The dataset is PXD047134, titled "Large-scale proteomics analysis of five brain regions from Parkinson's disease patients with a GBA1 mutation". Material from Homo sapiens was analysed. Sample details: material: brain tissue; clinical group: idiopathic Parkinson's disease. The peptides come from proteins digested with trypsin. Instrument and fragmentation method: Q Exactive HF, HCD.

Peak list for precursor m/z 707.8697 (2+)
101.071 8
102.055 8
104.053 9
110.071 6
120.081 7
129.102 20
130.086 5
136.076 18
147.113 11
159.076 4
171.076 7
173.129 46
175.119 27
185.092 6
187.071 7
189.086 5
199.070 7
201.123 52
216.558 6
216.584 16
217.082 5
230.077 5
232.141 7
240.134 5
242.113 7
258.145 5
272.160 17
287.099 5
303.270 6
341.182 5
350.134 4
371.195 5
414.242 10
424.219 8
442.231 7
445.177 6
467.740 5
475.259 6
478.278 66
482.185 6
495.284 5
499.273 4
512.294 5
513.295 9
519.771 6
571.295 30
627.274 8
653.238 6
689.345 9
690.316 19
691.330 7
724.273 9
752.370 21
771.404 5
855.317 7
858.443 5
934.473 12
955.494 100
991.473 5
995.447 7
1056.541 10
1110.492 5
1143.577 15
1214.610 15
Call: TVASTPSSLPQGNR, probability 0.99
Modified residues: none | Elemental formula: C58H99N19O22 | Precursor error: +2.6 ppm | Share of listed intensity explained: 48% | Bonds covered: 8 of 13 | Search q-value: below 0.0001 | From protein: Cortactin-binding protein 2 (CTTNBP2, Q8WZ74) | Position in protein: 583-596 | Organism: Homo sapiens | Neutral mass: 1413.725 Da
Peak assignments: 101.071 [immonium Q], 159.076 [AS internal], 171.076 [ST-H2O internal], 173.129 [a2], 175.119 [y1], 185.092 [PS internal], 189.086 [ST internal], 201.123 [b2], 240.134 [VAS-H2O internal], 258.145 [VAS internal], 272.160 [b3], 341.182 [b4-H2O], 442.231 [b5-H2O], 519.771 [y10-H2O^2+], 571.295 [y5], 771.404 [y7], 858.443 [y8], 955.494 [y9], 1056.541 [y10], 1143.577 [y11], 1214.610 [y12]